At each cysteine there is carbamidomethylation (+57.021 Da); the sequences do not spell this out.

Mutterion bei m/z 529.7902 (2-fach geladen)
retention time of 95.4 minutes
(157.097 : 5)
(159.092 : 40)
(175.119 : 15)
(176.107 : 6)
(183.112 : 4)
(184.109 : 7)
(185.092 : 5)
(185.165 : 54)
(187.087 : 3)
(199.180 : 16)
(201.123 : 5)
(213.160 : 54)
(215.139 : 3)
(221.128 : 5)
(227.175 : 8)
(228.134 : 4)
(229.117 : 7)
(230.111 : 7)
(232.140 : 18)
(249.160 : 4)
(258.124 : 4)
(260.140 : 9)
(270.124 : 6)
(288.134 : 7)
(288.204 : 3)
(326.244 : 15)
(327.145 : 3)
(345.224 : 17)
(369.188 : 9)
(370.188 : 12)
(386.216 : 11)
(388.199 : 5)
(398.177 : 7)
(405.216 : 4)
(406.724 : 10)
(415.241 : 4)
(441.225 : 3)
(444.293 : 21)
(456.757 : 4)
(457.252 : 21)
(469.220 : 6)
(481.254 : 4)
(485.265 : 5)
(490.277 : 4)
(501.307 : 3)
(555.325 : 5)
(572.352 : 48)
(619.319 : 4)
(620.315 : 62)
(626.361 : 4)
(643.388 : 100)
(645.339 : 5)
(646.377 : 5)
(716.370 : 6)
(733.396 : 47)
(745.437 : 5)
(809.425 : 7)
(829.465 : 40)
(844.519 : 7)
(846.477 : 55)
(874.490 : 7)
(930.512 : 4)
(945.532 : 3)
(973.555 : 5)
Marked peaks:
m/z 175.119: y1 +R
m/z 232.140: y2 +G
m/z 345.224: y3 +L
m/z 444.293: y4 +V
m/z 572.352: y5 +Q
m/z 643.388: y6 +A
m/z 829.465: y7 +W
m/z 415.241: y7^2
m/z 930.512: y8 +T
m/z 230.111: b3 +AGT
m/z 555.325: y5-NH3
m/z 626.361: y6-NH3
m/z 406.724: y7-NH3^2
m/z 456.757: y8-H2O^2
m/z 457.252: y8-NH3^2
m/z 485.265: y9-H2O^2
m/z 469.220: b5-H2O
m/z 809.425: b8-H2O
m/z 185.165: internal-VL-CO
m/z 213.160: internal-VL
m/z 228.134: internal-QV
m/z 258.124: internal-WA
m/z 260.140: internal-TW-CO
m/z 270.124: internal-TW-H2O
m/z 288.134: internal-TW
m/z 159.092: Imm-W
Best candidate: AGTWAQVLGR
Estimated confidence: 0.99
Molecular formula: C47H75N15O13; Monoisotopic mass: 1057.5669 Da; Source protein: Large ribosomal subunit protein uL2 (rplB, O66434); Location: 183-192; Precursor neutral mass: 1057.566 Da; Peptide ends: one end was not made by the enzyme; Order not fixed by the main ion series: A1-G2

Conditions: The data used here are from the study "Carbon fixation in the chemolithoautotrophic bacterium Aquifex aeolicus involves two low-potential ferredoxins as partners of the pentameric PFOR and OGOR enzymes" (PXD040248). Organism of origin: Aquifex aeolicus. Experimental condition: strain: VF5; material: cells; medium: SME mineral medium with thiosulfate under H2/CO2; time: late exponential phase; extract: total protein extract (5% SDS), S-Trap digestion. Protein cleavage by trypsin. Instrument: Q Exactive (fragmentation by HCD).